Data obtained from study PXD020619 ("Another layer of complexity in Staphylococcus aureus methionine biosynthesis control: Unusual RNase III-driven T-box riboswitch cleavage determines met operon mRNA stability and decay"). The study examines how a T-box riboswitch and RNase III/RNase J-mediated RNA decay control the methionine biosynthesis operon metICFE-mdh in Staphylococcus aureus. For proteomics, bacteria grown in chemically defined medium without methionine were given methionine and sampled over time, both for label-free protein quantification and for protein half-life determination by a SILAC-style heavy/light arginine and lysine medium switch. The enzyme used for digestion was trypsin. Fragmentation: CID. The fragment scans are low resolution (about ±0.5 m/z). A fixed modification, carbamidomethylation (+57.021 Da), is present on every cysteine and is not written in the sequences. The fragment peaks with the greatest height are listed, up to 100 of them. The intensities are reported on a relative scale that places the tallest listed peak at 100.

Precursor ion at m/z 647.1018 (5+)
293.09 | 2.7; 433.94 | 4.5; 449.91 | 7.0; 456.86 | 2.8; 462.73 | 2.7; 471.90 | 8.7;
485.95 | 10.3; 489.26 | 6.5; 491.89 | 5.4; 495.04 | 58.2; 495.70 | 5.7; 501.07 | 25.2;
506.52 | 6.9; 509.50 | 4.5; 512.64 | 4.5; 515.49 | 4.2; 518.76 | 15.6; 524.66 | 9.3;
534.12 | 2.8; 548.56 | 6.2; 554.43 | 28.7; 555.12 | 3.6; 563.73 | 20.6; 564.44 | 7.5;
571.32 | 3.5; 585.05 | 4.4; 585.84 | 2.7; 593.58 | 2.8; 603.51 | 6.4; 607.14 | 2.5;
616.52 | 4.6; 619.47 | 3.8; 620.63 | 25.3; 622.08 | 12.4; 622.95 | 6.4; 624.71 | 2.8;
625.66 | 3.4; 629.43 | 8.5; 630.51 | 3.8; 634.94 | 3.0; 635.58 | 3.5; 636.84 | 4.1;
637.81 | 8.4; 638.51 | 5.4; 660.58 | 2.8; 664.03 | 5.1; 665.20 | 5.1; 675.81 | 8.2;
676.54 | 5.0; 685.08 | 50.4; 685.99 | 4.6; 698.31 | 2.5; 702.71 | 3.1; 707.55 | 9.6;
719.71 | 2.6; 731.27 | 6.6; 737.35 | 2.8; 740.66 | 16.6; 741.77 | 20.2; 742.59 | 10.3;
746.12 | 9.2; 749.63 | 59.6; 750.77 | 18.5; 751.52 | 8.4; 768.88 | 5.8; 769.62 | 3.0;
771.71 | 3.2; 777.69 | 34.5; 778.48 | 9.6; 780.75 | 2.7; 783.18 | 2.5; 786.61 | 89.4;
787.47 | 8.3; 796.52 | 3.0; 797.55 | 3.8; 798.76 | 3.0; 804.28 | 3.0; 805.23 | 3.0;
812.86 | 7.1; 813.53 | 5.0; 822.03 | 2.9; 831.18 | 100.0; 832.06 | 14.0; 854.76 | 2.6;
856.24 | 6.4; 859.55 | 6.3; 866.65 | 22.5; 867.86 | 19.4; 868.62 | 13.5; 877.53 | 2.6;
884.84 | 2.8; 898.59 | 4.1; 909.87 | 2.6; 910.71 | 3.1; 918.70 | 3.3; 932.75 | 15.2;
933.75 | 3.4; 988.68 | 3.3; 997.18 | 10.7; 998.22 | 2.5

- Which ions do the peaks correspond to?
  y7 (797.55), y8 (898.59), y11 2+ (620.63), y12 2+ (685.08), y13 2+ (749.63), y14 2+ (831.18), y14 3+ (554.43), y15 2+ (866.65), b12 2+ (707.55), b14 2+ (786.61), b16 2+ (932.75), b16 3+ (622.08), b17 2+ (997.18)

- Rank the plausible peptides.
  {"DK[Label:13C(6)15N(2)]SSHQEVHENNSAYEEIDITHFAEASK[Label:13C(6)15N(2)]": "99%"}

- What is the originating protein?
  Uncharacterized protein (NWMN_0377, A0A0H3K6Y7), residues 104 to 131.

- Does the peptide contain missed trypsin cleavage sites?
  None.

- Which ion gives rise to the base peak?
  The ion observed at m/z 831.18 is y14 2+. It represents the last 14 residues (YEEIDITHFAEASK), charge 2+.

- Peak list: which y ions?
  y7, y8, y11, y12, y13, y14 and y15.